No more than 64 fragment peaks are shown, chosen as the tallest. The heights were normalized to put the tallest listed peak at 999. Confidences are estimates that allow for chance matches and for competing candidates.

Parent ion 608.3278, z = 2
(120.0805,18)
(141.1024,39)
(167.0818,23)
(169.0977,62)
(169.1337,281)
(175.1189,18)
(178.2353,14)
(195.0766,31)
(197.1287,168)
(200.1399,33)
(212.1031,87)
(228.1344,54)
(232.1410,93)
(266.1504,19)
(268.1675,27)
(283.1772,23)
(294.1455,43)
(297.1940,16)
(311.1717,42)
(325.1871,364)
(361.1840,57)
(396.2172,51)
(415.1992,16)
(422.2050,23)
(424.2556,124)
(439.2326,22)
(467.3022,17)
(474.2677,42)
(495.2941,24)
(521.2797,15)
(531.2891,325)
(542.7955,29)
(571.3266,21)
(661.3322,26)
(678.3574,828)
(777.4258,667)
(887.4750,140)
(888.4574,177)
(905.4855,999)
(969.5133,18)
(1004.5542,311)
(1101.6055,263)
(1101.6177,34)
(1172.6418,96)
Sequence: [Carbamyl]-APVQVFGLEGR
Assignment confidence: likely, 80%
Competing matches: another sequence or form [long shot, 20%]
Fragment ions:
- 175.1189: y1
- 232.1410: y2
- 361.1840: y3
- 474.2677: y4
- 531.2891: y5
- 266.1504: y5^2
- 678.3574: y6
- 777.4258: y7
- 905.4855: y8
- 1004.5542: y9
- 1101.6055: y10
- 212.1031: b2
- 311.1717: b3
- 439.2326: b4
- 661.3322: y6-17
- 887.4750: y8-18
- 888.4574: y8-17
- 542.7955: y10-17^2
- 422.2050: b4-17
- 283.1772: a3
- 169.1337: int(PV-28)
- 197.1287: int(PV)
- 200.1399: int(VQ-28)
- 228.1344: int(VQ)
- 325.1871: int(PVQ)
- 424.2556: int(PVQV)
- 571.3266: int(PVQVF)
- 120.0805: imm. F

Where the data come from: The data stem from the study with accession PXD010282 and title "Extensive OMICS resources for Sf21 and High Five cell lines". Species listed for the study: Spodoptera frugiperda and Trichoplusia ni. Proteolysis was carried out with trypsin. The peak lists were processed by MaxQuant, which moves fragments of known charge to their 1+ m/z.